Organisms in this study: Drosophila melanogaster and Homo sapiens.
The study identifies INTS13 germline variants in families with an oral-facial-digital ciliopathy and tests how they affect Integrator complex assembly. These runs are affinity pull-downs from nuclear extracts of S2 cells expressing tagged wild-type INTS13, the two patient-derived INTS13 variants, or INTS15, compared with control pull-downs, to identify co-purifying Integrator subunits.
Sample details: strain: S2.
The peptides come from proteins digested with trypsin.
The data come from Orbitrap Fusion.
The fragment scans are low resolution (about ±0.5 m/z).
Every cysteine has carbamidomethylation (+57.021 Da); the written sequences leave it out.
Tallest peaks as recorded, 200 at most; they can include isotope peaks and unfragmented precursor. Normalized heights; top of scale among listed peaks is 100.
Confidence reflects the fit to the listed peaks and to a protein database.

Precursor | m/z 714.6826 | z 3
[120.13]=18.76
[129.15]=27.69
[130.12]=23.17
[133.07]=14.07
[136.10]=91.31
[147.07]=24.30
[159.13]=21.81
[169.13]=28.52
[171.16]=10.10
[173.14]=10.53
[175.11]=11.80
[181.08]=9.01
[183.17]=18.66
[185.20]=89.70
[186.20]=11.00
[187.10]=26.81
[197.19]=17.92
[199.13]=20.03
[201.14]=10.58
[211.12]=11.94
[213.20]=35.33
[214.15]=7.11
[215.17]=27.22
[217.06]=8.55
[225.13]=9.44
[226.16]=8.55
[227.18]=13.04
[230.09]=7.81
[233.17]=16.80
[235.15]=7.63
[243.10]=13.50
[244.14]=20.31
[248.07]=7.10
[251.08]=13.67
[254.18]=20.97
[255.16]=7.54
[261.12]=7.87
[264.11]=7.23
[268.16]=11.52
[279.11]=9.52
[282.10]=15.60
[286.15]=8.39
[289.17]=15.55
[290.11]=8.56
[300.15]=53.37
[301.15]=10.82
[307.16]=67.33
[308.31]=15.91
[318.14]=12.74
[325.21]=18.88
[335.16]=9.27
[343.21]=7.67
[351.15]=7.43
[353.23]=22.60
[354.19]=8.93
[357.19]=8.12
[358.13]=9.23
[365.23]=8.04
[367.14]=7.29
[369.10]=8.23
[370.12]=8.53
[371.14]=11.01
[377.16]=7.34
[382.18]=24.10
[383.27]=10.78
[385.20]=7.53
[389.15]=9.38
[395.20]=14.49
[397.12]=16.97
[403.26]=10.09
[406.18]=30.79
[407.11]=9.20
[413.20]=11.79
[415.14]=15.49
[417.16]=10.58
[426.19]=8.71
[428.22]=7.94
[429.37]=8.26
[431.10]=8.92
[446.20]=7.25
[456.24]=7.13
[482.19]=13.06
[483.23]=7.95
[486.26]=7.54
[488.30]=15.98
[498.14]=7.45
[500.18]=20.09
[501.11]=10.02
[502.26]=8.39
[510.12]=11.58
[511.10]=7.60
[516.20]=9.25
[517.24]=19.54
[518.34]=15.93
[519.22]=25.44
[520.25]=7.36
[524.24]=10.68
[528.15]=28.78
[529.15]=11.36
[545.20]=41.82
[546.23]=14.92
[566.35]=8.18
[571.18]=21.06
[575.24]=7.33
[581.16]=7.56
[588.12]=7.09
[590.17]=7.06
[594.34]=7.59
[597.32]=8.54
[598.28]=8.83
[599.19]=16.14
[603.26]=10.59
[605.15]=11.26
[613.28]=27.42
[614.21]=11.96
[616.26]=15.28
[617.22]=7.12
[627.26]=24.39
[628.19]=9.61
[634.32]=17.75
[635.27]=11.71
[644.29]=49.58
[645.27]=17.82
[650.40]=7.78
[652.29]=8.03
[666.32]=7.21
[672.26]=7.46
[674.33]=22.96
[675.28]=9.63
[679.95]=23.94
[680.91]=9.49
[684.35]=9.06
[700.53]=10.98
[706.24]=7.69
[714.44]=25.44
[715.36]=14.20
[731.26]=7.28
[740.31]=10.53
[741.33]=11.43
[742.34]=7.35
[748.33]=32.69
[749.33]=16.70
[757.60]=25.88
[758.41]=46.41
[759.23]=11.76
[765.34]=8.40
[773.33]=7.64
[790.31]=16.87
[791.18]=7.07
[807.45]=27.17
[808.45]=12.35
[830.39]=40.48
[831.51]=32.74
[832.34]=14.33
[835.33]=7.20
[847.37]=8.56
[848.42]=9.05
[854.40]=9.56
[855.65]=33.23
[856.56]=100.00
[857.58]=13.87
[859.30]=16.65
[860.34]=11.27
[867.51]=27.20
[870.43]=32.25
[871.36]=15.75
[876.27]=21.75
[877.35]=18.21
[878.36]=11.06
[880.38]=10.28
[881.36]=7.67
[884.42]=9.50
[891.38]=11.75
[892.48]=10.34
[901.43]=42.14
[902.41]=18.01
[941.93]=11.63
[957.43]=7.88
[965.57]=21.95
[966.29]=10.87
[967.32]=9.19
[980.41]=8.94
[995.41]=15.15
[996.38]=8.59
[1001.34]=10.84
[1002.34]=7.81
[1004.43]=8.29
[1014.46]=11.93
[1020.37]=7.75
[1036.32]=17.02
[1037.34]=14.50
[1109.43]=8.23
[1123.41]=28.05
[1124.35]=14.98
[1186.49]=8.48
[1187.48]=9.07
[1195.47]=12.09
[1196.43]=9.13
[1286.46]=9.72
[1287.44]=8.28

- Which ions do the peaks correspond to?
  y(1)	147.07
y(2)	307.16
y(3)	406.18
y(4)	519.22
y(5)	634.32
y(6)	748.33
y(9)	1123.41
y(10)	1286.46
y(16)^2+	965.57
b(2)	213.20
b(6)	594.34
b(8)	856.56
y(2)-H2O	289.17
y(3)-NH3	389.15
y(5)-H2O	616.26
y(6)-NH3	731.26
a(2)	185.20
imm(Y)	136.10
y(3) isotope	407.11
y(4) isotope	520.25
y(5)-H2O isotope	617.22
y(6) isotope	749.33
b(8) isotope	857.58
y(9) isotope	1124.35
y(10) isotope	1287.44

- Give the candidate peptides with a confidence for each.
  1) VIPLGNYVYSCQNDLVCK (99%)

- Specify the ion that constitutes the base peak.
  The ion observed at m/z 856.56 is b(8). It represents the first 8 residues (VIPLGNYV), charge 1+.

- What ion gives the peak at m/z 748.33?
  Ion: y(6). m/z: 748.33. Corresponds to the last 6 residues (NDLVCK), charge 1+.

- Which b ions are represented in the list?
  b2, b6 and b8.